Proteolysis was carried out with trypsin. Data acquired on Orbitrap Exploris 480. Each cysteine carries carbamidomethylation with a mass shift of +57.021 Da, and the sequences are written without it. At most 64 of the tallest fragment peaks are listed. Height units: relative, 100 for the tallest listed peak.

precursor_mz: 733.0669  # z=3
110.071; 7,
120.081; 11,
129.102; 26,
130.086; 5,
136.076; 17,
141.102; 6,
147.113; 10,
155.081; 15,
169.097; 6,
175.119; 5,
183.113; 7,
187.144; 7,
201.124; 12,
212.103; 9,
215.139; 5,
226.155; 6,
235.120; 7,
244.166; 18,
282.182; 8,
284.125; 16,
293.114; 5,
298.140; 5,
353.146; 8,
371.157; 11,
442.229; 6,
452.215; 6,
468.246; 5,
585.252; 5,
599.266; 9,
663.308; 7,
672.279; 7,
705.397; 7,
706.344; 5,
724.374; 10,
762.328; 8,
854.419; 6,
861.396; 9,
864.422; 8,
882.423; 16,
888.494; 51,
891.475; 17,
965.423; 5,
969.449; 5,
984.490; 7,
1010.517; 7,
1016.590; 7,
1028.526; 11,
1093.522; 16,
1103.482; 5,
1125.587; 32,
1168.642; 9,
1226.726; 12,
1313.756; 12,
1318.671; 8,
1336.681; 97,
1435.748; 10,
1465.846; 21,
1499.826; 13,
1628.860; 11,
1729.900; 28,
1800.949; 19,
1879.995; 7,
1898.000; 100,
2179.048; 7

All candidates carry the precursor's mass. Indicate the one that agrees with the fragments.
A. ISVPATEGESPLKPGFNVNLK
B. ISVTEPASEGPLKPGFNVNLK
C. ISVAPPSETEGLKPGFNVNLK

A. b and y ions with a match: 11 for A, 7 for B and 6 for C.

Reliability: confident, 99%
Annotated peaks: 120.081: imm F; 129.102: y1-H2O; 130.086: y1-NH3; 147.113: y1; 183.113: b2-H2O; 201.124: b2; 282.182: b3-H2O; 371.157: internal GESP; 585.252: internal PATEGE; 888.494: y8; 1016.590: y9; 1226.726: y11; 1313.756: y12; 1499.826: y14; 1628.860: y15; 1729.900: y16; 1800.949: y17; 1879.995: y18-H2O; 1898.000: y18